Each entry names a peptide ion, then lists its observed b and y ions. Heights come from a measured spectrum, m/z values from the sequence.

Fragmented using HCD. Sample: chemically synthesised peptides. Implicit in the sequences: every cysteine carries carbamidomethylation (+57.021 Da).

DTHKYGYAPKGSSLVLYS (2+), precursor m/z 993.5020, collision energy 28
269.113  170 "y2"
354.141  340 "b3"
382.197  40 "y3"
481.266  20 "y4"
482.236  390 "b4"
645.299  330 "b5"
653.315  10 "b12 2+"
696.831  50 "b13 2+"
702.321  110 "b6"
753.373  250 "b14 2+"
802.907  799 "b15 2+"
816.935  40 "y15 2+"
859.449  999 "b16 2+"
865.384  200 "b7"
885.465  90 "y16 2+"
935.989  90 "y17 2+"
936.421  549 "b8"
940.981  619 "b17 2+"
1050.583  180 "y10"
1121.620  80 "y11"
1161.569  50 "b10"
1284.683  20 "y12"
1305.622  30 "b12"
1341.705  80 "y13"
1504.768  40 "y14"
1505.738  50 "b14"

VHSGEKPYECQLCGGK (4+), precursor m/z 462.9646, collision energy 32
131.081  20 "y3 2+"
147.113  280 "y1"
204.134  290 "y2"
211.097  60 "y4 2+"
237.135  559 "b2"
261.156  569 "y3"
324.167  80 "b3"
421.186  999 "y4"
449.725  90 "b8 2+"
510.231  60 "b5"
514.246  210 "b9 2+"
534.270  260 "y5"
594.261  210 "b10 2+"
638.326  60 "b6"
658.290  70 "b11 2+"
662.329  50 "y6"
951.402  60 "y8"
1027.484  20 "b9"

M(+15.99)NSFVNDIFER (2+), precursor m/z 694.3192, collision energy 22
175.119  120 "y1"
262.086  879 "b2"
304.162  180 "y2"
349.118  360 "b3"
451.230  410 "y3"
496.186  200 "b4"
564.314  410 "y4"
595.254  270 "b5"
679.341  260 "y5"
709.297  100 "b6"
793.384  999 "y6"
892.452  759 "y7"
937.408  90 "b8"
1039.521  559 "y8"
1126.553  709 "y9"
1240.596  80 "y10"

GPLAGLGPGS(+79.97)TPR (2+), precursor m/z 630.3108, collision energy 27
155.081  390 "b2"
175.119  180 "y1"
268.166  519 "b3"
272.172  200 "y2"
339.203  410 "b4"
373.219  90 "y3"
396.224  210 "b5"
496.732  90 "y10 2+"
509.308  559 "b6"
566.330  250 "b7"
601.800  160 "y12 2+"
694.292  360 "y6"
751.313  999 "y7"
864.398  240 "y8"
921.419  699 "y9"
992.456  370 "y10"
1105.540  120 "y11"

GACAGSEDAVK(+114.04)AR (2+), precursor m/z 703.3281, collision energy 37
129.066  100 "b2"
175.119  160 "y1"
246.156  120 "y2"
289.096  430 "b3"
360.134  30 "b4"
488.294  210 "y3"
587.362  140 "y4"
658.399  450 "y5"
773.426  320 "y6"
902.469  280 "y7"
989.501  330 "y8"
1046.522  999 "y9"
1117.560  529 "y10"
1277.590  60 "y11"

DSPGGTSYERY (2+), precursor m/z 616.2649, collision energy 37
182.081  50 "y1"
203.066  50 "b2"
338.182  110 "y2"
467.225  70 "y3"
515.235  310 "y9 2+"
630.288  120 "y4"
717.320  280 "y5"
818.368  130 "y6"
875.389  340 "y7"
932.411  999 "y8"
1029.464  150 "y9"

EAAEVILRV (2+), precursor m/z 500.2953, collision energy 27
118.086  10 "y1"
201.087  450 "b2"
250.681  20 "y4 2+"
272.124  90 "b3"
274.187  160 "y2"
300.216  20 "y5 2+"
364.737  20 "y6 2+"
387.271  370 "y3"
400.255  30 "y7 2+"
401.167  80 "b4"
441.756  10 "b8 2+"
500.235  40 "b5"
500.355  999 "y4"
599.424  669 "y5"
613.319  10 "b6"
728.466  260 "y6"
799.504  300 "y7"
870.541  30 "y8"

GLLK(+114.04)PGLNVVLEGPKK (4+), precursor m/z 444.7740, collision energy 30
147.113  130 "y1"
171.113  400 "b2"
215.145  50 "y4 2+"
263.671  60 "b4 2+"
275.208  30 "y2"
284.197  100 "b3"
336.208  110 "y6 2+"
372.261  90 "y3"
385.742  220 "y7 2+"
417.587  130 "y12 3+"
429.282  410 "y4"
435.276  80 "y8 2+"
492.298  130 "y9 2+"
498.300  20 "y13 3+"
526.335  80 "b4"
535.994  50 "y14 3+"
548.840  30 "y10 2+"
558.325  430 "y5"
577.351  70 "y11 2+"
623.388  90 "b5"
625.877  949 "y12 2+"
671.409  999 "y6"
680.409  60 "b6"
746.946  20 "y13 2+"
770.477  619 "y7"
793.493  30 "b7"
869.545  130 "y8"
907.536  20 "b8"
983.588  110 "y9"
1153.694  50 "y11"

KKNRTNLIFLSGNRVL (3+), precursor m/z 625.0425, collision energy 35
129.102  539 "b2 2+"
132.102  70 "y1"
231.170  10 "y2"
257.197  20 "b2"
371.240  10 "b3"
371.720  130 "b6 2+"
387.271  10 "y3"
428.262  569 "b7 2+"
484.804  470 "b8 2+"
501.314  40 "y4"
527.341  40 "b4"
558.336  539 "y5"
614.880  70 "b10 2+"
645.368  999 "y6"
658.396  10 "b11 2+"
742.432  90 "b6"
758.452  529 "y7"
808.965  120 "y14 2+"
855.516  180 "b7"
873.013  140 "y15 2+"
905.520  739 "y8"
968.600  120 "b8"
1018.604  70 "y9"
1115.668  50 "b9"

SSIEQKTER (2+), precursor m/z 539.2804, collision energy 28
175.071  150 "b2"
175.119  220 "y1"
288.155  110 "b3"
304.162  70 "y2"
331.185  40 "y5 2+"
395.706  190 "y6 2+"
405.209  340 "y3"
417.198  200 "b4"
452.248  829 "y7 2+"
495.764  430 "y8 2+"
533.304  430 "y4"
545.257  70 "b5"
661.363  699 "y5"
673.352  30 "b6"
774.399  60 "b7"
790.405  999 "y6"
903.489  290 "y7"
990.521  10 "y8"

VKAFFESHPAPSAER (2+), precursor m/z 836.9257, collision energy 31
175.119  100 "y1"
228.171  80 "b2"
299.208  60 "b3"
304.162  30 "y2"
375.199  130 "y3"
432.720  20 "y8 2+"
446.276  30 "b4"
462.231  20 "y4"
522.269  40 "b9 2+"
540.757  10 "y10 2+"
559.283  200 "y5"
593.345  20 "b5"
614.291  50 "y11 2+"
630.321  60 "y6"
687.826  120 "y12 2+"
722.387  40 "b6"
723.344  200 "y13 2+"
727.373  999 "y7"
787.392  110 "y14 2+"
809.419  30 "b7"
864.432  200 "y8"
946.478  160 "b8"
951.464  210 "y9"
1080.507  160 "y10"
1114.568  50 "b10"
1227.575  150 "y11"
1374.644  70 "y12"
1445.681  70 "y13"
1498.733  20 "b14"

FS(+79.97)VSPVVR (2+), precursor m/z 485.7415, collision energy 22
175.119  130 "y1"
235.658  60 "y4 2+"
274.187  40 "y2"
279.174  60 "y5 2+"
315.074  280 "b2"
328.708  20 "y6 2+"
414.142  40 "b3"
470.309  689 "y4"
501.174  70 "b4"
557.341  999 "y5"
656.409  519 "y6"
823.407  280 "y7"